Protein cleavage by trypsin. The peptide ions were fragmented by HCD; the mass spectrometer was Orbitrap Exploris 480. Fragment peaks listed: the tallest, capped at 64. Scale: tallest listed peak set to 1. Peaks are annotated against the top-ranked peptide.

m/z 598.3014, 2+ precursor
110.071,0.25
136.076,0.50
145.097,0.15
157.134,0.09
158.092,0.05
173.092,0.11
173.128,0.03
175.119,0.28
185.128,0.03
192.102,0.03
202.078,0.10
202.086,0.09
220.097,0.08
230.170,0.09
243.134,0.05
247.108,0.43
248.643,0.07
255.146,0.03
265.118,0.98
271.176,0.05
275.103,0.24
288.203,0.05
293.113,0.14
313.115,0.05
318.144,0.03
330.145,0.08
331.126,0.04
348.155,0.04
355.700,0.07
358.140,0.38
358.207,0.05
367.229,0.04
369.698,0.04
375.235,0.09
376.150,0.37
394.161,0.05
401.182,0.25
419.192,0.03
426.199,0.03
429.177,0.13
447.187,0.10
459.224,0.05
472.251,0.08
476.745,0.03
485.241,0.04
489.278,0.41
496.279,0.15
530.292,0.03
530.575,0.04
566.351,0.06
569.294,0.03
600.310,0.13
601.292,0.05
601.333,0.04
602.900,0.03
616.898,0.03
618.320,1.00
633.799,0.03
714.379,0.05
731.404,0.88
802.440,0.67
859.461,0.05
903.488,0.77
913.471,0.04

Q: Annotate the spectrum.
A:
| m/z | ion |
|---|---|
| 136.076 | imm(Y) |
| 145.097 | int(TA-CO) |
| 157.134 | int(AI-CO) |
| 158.092 | y1-NH3 |
| 173.092 | int(TA) |
| 175.119 | y1 |
| 185.128 | int(AI) |
| 243.134 | int(IE) |
| 265.118 | a2 |
| 271.176 | y2-NH3 |
| 275.103 | b2-H2O |
| 288.203 | y2 |
| 293.113 | b2 |
| 313.115 | int(ENS-H2O) |
| 331.126 | int(ENS) |
| 358.207 | y3-NH3 |
| 375.235 | y3 |
| 376.150 | b3-H2O |
| 394.161 | b3 |
| 447.187 | b4-H2O |
| 472.251 | y4-NH3 |
| 489.278 | y4 |
| 600.310 | y5-H2O |
| 601.292 | y5-NH3 |
| 618.320 | y5 |
| 714.379 | y6-NH3 |
| 731.404 | y6 |
| 802.440 | y7 |
| 903.488 | y8 |

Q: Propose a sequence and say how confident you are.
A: {"EYTAIENSIR": "almost certain, 99%"}

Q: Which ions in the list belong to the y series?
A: y1, y2, y3, y4, y5, y6, y7 and y8.

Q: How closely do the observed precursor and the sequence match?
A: The error is +0.2 ppm relative to the theoretical m/z of 598.3013.

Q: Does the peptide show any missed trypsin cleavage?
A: There are none.